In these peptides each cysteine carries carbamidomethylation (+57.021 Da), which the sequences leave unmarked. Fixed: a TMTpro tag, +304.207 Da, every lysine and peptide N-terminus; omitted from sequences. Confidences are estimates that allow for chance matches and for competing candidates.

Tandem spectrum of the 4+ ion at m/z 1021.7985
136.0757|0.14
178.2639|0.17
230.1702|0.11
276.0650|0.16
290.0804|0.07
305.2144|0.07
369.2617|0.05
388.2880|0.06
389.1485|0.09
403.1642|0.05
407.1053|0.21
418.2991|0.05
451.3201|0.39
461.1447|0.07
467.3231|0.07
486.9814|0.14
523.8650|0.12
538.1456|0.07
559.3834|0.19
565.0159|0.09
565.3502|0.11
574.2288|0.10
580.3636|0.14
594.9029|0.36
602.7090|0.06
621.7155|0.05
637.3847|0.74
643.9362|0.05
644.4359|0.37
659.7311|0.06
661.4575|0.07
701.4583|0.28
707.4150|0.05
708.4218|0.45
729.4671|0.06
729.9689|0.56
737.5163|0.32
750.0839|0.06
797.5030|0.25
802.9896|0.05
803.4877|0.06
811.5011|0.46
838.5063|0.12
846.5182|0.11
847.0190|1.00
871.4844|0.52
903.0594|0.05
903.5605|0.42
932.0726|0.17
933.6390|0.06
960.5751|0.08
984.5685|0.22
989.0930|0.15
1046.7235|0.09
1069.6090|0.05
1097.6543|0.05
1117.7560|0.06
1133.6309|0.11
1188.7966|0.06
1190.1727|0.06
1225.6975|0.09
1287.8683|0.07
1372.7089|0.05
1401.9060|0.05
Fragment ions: {"136.0757": "imm. Y", "276.0650": "internal CD", "290.0804": "internal CE", "305.2144": "whole tag", "369.2617": "b1^2", "389.1485": "internal CDI", "403.1642": "internal CEL", "407.1053": "internal MCD", "451.3201": "y1", "467.3231": "b3^2", "523.8650": "b4^2", "538.1456": "internal MMCD", "559.3834": "b5^2", "580.3636": "y2", "594.9029": "b6^2", "637.3847": "y3", "644.4359": "b7^2", "701.4583": "b8^2", "708.4218": "y4", "729.9689": "b9^2", "737.5163": "b1", "802.9896": "b10-17^2", "803.4877": "b10-17^2 13C", "811.5011": "b10^2", "838.5063": "b11-17^2", "847.0190": "b11^2", "871.4844": "y5", "903.5605": "b12^2", "932.0726": "b13^2", "933.6390": "b3", "960.5751": "b14^2", "984.5685": "y6", "989.0930": "b15^2", "1046.7235": "b4", "1097.6543": "y7", "1117.7560": "b5", "1133.6309": "b17^2", "1188.7966": "b6", "1190.1727": "b18^2", "1225.6975": "b19^2", "1287.8683": "b7", "1372.7089": "y9", "1401.9060": "b8"}
Putative peptide: KPVIAAVNGYALGGGCELAMMCDIIYAGEK [near certain]
Modified residues: only the fixed ones
Formula: C162[13C]21H298N38[15N]6O51S4
Monoisotopic mass: 4083.1487 Da
Precursor mass error: +4.0 ppm
Intensity explained: 83%
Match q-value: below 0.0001
From protein: Enoyl-CoA hydratase, mitochondrial (Echs1, Q8BH95)
Organism: Mus musculus
Stretches of unproven order: P2-V3, C16-E17, C22-D23

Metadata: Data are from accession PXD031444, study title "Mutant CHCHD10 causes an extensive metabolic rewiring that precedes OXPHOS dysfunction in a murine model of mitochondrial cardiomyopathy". Sample: Mus musculus. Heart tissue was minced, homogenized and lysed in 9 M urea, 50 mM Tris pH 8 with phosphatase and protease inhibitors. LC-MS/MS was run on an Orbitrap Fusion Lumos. Experimental condition: material: heart. The proteins were cleaved with trypsin. Measured on Orbitrap Fusion Lumos (HCD).